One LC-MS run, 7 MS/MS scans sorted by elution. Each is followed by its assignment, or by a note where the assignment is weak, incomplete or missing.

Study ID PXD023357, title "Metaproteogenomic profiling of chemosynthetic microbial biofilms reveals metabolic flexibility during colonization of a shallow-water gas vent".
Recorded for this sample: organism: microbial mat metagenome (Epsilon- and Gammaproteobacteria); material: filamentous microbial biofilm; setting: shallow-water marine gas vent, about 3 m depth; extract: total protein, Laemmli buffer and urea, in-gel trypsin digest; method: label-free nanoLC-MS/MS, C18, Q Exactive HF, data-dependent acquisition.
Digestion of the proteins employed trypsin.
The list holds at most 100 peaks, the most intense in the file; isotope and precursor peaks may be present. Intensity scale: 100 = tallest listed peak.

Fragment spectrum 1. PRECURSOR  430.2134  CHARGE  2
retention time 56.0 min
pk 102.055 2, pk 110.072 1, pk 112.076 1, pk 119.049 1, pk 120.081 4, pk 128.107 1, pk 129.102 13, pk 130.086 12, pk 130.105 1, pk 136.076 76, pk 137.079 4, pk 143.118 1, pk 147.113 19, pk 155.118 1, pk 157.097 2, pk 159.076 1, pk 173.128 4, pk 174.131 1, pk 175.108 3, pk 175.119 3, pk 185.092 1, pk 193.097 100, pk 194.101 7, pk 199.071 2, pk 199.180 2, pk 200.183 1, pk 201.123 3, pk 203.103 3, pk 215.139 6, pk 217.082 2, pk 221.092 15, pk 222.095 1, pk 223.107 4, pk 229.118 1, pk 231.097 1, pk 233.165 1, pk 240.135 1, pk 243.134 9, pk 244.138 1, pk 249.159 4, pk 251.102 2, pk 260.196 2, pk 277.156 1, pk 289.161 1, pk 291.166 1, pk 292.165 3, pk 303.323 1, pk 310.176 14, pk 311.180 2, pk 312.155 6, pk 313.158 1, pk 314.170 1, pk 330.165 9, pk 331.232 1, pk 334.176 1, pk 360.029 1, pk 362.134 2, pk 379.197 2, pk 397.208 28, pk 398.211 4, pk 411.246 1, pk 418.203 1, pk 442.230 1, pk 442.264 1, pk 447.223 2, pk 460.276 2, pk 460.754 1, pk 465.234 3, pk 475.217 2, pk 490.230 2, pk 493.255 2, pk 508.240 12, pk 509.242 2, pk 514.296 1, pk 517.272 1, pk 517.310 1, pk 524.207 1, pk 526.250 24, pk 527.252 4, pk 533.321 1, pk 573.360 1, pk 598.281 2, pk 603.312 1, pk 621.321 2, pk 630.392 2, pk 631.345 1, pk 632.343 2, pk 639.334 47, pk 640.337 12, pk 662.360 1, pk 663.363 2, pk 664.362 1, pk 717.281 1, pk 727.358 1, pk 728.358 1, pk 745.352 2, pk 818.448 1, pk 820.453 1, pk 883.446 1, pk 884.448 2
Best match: GYLESYK (strong, 90%)
Precursor mass error: -0.1 ppm
Intensity explained: 85%
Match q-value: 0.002
Peak labels:
193.10 → a2
136.08 → immonium Y
639.33 → y5
397.21 → y3
526.25 → y4
147.11 → y1
221.09 → b2
310.18 → y2
129.10 → y1-H2O
508.24 → y4-H2O
130.09 → y1-NH3
640.34 → y5 iso1
243.13 → LE internal
330.17 → LES internal
194.10 → a2 iso1
215.14 → LE-CO internal
312.16 → LES-H2O internal
137.08 → immonium Y iso1
398.21 → y3 iso1
223.11 → SY-CO internal
527.25 → y4 iso1
249.16 → YL-CO internal
292.17 → y2-H2O
621.32 → y5-H2O
509.24 → y4-H2O iso1
102.06 → immonium E
217.08 → ES internal
251.10 → SY internal
199.07 → ES-H2O internal
379.20 → y3-H2O
311.18 → y2 iso1
334.18 → b3
222.10 → b2 iso1
130.11 → y1-H2O iso1
277.16 → YL internal
244.14 → LE internal iso1
313.16 → LES-H2O internal iso1

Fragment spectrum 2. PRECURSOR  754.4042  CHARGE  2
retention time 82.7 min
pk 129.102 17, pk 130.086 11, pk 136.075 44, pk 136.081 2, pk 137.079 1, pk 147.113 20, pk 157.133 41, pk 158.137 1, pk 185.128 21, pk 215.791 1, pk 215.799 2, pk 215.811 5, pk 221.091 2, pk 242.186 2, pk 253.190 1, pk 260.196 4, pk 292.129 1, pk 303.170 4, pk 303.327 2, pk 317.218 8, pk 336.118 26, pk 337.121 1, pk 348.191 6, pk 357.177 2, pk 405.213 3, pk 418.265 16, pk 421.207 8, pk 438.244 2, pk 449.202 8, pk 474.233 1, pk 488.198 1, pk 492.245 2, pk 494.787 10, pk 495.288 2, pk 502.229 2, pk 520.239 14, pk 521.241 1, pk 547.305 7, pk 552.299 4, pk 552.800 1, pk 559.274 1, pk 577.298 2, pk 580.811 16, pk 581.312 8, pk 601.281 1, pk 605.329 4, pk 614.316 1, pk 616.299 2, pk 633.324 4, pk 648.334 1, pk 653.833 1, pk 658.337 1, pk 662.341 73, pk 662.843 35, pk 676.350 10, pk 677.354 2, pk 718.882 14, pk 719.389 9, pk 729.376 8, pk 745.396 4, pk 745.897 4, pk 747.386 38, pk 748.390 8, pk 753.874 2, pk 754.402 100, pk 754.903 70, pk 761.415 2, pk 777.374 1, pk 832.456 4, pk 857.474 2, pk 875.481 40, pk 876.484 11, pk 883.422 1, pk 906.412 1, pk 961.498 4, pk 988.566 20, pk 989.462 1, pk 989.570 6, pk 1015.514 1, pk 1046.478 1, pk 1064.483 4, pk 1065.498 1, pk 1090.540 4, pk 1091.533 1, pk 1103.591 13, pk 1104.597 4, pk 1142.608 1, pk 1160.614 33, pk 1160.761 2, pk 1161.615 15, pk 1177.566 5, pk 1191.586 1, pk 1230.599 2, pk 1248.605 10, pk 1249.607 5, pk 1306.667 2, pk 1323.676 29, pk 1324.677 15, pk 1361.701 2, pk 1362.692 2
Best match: ALYGEIKAEESGIK (strong, 95%)
Precursor mass error: +0.6 ppm
Intensity explained: 56%
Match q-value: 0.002
Peak labels:
754.40 → precursor²⁺
754.90 → precursor²⁺ iso1
136.08 → immonium Y
157.13 → a2
1160.61 → y11
1323.68 → y12
185.13 → b2
147.11 → y1
129.10 → y1-H2O
580.81 → y11²⁺
1324.68 → y12 iso1
1161.62 → y11 iso1
718.88 → y13²⁺
1103.59 → y10
130.09 → y1-NH3
1248.61 → b12
719.39 → y13²⁺ iso1
581.31 → y11²⁺ iso1
317.22 → y3
348.19 → b3
1249.61 → b12 iso1
552.30 → y10²⁺
745.90 → precursor-H2O²⁺ iso1
260.20 → y2
745.40 → precursor-H2O²⁺
1104.60 → y10 iso1
405.21 → b4
1361.70 → b13
242.19 → y2-H2O
221.09 → YG internal
616.30 → b12-NH3²⁺
1230.60 → b12-H2O
137.08 → immonium Y iso1
552.80 → y10²⁺ iso1
1142.61 → y11-H2O
1191.59 → b11
653.83 → y12-NH3²⁺
158.14 → a2 iso1

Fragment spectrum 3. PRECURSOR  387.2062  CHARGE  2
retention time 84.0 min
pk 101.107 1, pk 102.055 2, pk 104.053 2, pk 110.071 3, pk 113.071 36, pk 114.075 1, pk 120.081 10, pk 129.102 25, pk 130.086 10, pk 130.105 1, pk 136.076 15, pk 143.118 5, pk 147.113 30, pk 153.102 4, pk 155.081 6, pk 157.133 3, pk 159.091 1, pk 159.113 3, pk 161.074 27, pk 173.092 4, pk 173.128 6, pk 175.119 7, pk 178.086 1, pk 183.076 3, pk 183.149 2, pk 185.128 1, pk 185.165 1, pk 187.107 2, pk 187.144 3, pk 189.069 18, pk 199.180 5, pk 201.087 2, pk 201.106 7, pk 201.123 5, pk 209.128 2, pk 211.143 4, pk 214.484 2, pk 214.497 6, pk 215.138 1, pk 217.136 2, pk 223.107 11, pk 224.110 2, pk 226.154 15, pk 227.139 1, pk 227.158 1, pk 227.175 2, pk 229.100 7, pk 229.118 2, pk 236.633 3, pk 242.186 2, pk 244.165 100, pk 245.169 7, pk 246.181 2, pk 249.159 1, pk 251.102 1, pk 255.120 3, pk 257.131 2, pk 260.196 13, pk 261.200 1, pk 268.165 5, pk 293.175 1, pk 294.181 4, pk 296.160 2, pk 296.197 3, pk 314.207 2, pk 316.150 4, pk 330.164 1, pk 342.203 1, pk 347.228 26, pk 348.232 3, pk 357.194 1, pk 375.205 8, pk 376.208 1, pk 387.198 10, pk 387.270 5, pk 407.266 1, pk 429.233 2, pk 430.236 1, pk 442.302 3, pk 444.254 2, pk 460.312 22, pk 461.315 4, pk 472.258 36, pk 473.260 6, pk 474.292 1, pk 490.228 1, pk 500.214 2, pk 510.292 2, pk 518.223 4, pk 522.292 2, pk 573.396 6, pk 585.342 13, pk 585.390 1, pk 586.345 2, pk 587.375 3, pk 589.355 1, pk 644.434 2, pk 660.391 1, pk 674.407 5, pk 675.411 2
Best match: GMIPMPK (strong, 85%)
Precursor mass error: +0.4 ppm
Intensity explained: 51%
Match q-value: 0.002
Peak labels:
244.17 → y2
472.26 → y4
147.11 → y1
161.07 → a2
129.10 → y1-H2O
189.07 → b2
226.15 → y2-H2O
585.34 → y5
130.09 → y1-NH3
375.21 → y3
245.17 → y2 iso1
229.10 → PM internal
201.11 → PM-CO internal
473.26 → y4 iso1
211.14 → IP internal
236.63 → y4²⁺
183.15 → IP-CO internal
586.35 → y5 iso1
104.05 → immonium M
293.18 → y5²⁺
227.14 → y2-NH3
227.16 → y2-H2O iso1
101.11 → immonium K
130.11 → y1-H2O iso1
357.19 → y3-H2O
376.21 → y3 iso1

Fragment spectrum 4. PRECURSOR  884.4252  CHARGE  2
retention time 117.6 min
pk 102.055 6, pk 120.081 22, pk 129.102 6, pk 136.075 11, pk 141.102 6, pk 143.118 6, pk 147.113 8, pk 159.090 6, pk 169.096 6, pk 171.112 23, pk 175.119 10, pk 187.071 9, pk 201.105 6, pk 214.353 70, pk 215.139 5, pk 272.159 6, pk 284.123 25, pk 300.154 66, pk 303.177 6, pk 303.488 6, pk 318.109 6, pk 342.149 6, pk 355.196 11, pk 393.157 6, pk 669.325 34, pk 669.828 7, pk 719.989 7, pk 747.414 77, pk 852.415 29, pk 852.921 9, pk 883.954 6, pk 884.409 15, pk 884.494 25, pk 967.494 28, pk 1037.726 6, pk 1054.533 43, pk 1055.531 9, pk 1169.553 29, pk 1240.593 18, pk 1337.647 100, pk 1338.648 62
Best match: LGEMPADSGYPAYLGAR (very strong, 99%)
Precursor mass error: +3.4 ppm
Intensity explained: 70%
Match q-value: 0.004
Peak labels:
1337.65 → y13
747.41 → y7
300.15 → b3
1338.65 → y13 iso1
1054.53 → y10
669.33 → y13²⁺
1169.55 → y11
967.49 → y9
284.12 → PAD internal
171.11 → b2
1240.59 → y12
136.08 → immonium Y
175.12 → y1
1055.53 → y10 iso1
187.07 → GE internal
669.83 → y13²⁺ iso1
102.06 → immonium E
169.10 → PA internal
272.16 → a3
303.18 → y3
318.11 → GEM internal
143.12 → a2
141.10 → PA-CO internal

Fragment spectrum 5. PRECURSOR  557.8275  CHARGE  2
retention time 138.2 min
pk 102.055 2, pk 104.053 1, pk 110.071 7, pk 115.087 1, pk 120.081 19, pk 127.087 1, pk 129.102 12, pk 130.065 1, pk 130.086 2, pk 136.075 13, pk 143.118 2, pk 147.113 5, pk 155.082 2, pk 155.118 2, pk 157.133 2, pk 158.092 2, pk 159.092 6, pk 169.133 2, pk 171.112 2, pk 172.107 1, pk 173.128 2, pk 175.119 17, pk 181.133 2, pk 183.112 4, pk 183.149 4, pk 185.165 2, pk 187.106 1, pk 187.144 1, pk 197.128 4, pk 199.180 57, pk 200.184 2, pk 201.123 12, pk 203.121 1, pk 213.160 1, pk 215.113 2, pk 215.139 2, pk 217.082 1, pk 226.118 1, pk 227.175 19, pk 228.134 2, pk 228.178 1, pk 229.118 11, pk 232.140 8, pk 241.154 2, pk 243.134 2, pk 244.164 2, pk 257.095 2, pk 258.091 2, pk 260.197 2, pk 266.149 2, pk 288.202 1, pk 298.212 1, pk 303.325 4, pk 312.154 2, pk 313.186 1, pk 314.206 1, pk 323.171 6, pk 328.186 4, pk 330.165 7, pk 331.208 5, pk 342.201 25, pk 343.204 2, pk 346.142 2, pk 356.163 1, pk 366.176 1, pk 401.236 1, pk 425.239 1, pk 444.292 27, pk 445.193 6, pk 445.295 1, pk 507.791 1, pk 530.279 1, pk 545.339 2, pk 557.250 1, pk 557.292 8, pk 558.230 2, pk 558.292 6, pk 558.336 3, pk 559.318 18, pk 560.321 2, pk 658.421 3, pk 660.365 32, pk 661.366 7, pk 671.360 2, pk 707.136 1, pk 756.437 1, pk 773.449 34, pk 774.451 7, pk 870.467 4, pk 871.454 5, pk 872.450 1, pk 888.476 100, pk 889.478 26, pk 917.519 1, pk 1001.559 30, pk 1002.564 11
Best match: ILDLTDLVGR (very strong, 98%)
Precursor mass error: +1.0 ppm
Intensity explained: 72%
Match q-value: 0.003
Peak labels:
888.48 → y8
199.18 → a2
773.45 → y7
660.37 → y6
1001.56 → y9
444.29 → y4
889.48 → y8 iso1
342.20 → b3
227.18 → b2
175.12 → y1
201.12 → LD-CO internal
1002.56 → y9 iso1
229.12 → LD internal
232.14 → y2
661.37 → y6 iso1
774.45 → y7 iso1
330.17 → DLT internal
445.19 → DLTD internal
331.21 → y3
871.45 → y8-NH3
870.47 → y8-H2O
328.19 → DLV internal
197.13 → LT-H2O internal
215.14 → LT internal
343.20 → b3 iso1
158.09 → y1-NH3
200.18 → a2 iso1
215.11 → y2-NH3
312.15 → DLT-H2O internal
671.36 → b6
185.17 → LV-CO internal
213.16 → LV internal
228.18 → b2 iso1
314.21 → a3
872.45 → y8-NH3 iso1
187.14 → LT-CO internal
445.30 → y4 iso1
217.08 → TD internal

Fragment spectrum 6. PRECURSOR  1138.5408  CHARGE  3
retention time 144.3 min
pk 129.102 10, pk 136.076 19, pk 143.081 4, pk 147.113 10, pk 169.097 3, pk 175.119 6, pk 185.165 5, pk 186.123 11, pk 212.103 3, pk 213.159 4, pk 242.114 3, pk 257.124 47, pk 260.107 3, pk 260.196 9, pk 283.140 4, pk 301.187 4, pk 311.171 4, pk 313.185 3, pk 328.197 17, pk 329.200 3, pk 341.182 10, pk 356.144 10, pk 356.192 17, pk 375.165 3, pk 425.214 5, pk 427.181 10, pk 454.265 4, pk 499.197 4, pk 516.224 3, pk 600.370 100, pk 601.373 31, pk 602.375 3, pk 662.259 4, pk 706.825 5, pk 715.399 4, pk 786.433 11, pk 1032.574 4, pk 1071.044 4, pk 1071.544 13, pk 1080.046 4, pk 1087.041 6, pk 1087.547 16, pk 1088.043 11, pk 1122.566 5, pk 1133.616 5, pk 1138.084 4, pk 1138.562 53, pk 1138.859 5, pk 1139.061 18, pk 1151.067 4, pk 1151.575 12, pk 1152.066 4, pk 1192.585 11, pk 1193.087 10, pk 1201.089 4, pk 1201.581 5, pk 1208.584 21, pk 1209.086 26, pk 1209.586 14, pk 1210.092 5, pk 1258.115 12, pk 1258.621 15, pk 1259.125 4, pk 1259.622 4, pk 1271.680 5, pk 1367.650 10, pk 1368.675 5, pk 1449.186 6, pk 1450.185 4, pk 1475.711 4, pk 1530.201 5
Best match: unidentified

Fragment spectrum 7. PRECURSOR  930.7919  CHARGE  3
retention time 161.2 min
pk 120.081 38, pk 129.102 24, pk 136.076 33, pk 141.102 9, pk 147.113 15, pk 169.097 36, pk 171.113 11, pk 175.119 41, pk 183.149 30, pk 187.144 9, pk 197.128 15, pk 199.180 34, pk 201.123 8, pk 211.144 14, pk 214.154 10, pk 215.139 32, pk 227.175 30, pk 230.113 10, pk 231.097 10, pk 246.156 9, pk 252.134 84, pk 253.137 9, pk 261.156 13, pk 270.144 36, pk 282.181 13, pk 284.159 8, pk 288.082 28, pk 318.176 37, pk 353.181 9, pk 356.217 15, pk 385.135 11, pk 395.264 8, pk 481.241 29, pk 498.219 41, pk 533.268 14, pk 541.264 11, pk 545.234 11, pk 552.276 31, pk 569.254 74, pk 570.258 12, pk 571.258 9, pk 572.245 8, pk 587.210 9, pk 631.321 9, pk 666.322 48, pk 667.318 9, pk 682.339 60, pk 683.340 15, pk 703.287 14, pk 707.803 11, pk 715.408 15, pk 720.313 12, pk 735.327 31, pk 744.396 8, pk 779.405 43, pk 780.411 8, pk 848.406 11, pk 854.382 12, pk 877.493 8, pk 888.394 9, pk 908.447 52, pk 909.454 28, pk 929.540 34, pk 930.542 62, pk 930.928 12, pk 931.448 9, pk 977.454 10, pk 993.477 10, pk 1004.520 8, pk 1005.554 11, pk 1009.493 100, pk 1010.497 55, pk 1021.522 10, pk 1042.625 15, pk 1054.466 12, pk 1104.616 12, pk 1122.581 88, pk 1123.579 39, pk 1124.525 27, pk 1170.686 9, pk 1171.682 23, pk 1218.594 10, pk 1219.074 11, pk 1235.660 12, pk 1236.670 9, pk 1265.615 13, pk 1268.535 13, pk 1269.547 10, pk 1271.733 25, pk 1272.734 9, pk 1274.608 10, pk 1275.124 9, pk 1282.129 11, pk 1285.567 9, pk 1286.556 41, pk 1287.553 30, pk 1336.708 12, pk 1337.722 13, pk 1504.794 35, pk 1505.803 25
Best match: NGDPISINGEAMSPATILTELNAYGNK (very strong, 99%)
Precursor mass error: -0.1 ppm
Intensity explained: 44%
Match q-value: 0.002
Peak labels:
1009.49 → y9
1122.58 → y10
252.13 → PAT-H2O internal
1010.50 → y9 iso1
908.45 → y8
666.32 → y6
779.41 → y7
1286.56 → b13
1123.58 → y10 iso1
318.18 → y3
270.14 → PAT internal
1504.79 → y14
136.08 → immonium Y
552.28 → y5
1287.55 → b13 iso1
481.24 → y4
909.45 → y8 iso1
1505.80 → y14 iso1
129.10 → y1-H2O
147.11 → y1
1337.72 → y12 iso1
261.16 → y2
1235.66 → y11
1336.71 → y12
1236.67 → y11 iso1
253.14 → PAT-H2O internal iso1
744.40 → y14-NH3²⁺
780.41 → y7 iso1